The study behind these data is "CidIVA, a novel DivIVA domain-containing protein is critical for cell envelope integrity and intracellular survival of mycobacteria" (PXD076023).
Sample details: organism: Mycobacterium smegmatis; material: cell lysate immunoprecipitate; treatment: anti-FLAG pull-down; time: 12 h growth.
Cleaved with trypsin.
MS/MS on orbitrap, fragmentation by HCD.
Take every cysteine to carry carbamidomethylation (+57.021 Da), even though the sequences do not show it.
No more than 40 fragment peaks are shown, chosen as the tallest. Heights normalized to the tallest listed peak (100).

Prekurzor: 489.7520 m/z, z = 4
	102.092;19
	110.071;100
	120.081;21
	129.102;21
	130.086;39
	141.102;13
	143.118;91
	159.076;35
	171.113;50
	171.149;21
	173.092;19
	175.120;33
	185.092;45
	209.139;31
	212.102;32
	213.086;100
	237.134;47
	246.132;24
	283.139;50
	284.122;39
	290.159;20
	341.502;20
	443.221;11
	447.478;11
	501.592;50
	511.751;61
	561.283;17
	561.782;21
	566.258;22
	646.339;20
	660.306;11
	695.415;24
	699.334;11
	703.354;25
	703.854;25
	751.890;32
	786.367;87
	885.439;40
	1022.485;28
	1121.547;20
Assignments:
mz,ion
175.12,y1
699.33,y6
786.37,y7
885.44,y8
443.22,y8++
1022.49,y9
511.75,y9++
341.50,y9+++
1121.55,y10
561.28,y10++
646.34,y12++
703.35,y13++
751.89,y14++
501.59,y14+++
171.11,b2
143.12,a2
185.09,internal PD-CO
209.14,internal VH-CO
212.10,internal PN
213.09,internal PD
237.13,internal VH
283.14,internal APN
284.12,internal APD
566.26,internal PDAPNA
110.07,imm H
561.78,y10++ 13C
703.85,y13++ 13C
Suggested sequence: VAPDAPNAVVHVSCGHVAR [99%]
Molecular formula: C83H134N28O25S
Theoretical neutral mass: 1954.9796 Da
Intensity explained: 80%
Backbone bonds with an ion: 10 of 18
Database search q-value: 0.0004
Precursor neutral mass: 1954.979 Da
Order not shown by the fragments: V1-A2, P3-A5, A8-V9, C14-A18